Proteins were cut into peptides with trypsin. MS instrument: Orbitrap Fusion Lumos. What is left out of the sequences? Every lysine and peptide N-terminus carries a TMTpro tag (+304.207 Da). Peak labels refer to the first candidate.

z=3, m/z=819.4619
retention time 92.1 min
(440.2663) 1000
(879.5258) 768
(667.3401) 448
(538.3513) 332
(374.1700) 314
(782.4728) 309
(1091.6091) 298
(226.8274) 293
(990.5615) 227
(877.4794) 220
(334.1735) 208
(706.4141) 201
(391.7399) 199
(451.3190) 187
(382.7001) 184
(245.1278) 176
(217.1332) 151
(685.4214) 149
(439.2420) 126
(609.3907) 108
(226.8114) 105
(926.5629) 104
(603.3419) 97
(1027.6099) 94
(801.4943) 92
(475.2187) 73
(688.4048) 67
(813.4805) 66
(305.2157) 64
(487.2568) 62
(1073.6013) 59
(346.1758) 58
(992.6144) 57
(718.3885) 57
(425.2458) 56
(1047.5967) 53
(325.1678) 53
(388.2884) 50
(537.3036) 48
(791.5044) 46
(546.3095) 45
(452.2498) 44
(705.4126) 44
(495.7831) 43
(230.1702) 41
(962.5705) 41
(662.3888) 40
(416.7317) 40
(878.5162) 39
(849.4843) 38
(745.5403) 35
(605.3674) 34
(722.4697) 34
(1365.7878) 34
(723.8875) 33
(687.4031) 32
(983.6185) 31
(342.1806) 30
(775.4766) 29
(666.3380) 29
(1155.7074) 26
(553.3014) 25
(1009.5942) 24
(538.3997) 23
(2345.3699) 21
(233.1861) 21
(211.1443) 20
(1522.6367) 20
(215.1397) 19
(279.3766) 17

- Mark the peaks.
  211.1443: int(PL), 215.1397: int(LT), 217.1332: int(PF-CO), 245.1278: int(PF), 305.2157: whole tag, 342.1806: int(PPF), 346.1758: int(TPF), 374.1700: int(PFE), 391.7399: y4++, 440.2663: y5++, 451.3190: y1+, 452.2498: b1+, 475.2187: int(TPFE), 487.2568: int(PFEL), 538.3513: y2+, 553.3014: b2+, 603.3419: b3-CH4SO+, 667.3401: b3+, 685.4214: y3+, 782.4728: y4+, 813.4805: b5-CH4SO+, 849.4843: a5+, 877.4794: b5+, 879.5258: y5+, 926.5629: b6-CH4SO+, 962.5705: a6+, 990.5615: b6+, 992.6144: y6+, 1027.6099: b7-CH4SO+, 1073.6013: b7-H2O+, 1091.6091: b7+

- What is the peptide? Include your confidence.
  M(+15.99)TNPLLTPFELPPFSK - 0.99

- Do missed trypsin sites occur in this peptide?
  None were missed.

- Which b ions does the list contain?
  b1, b2, b3, b5, b6 and b7.

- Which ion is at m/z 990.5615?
  At m/z 990.5615 the ion is b6+, which denotes the first 6 residues (MTNPLL), charge 1+.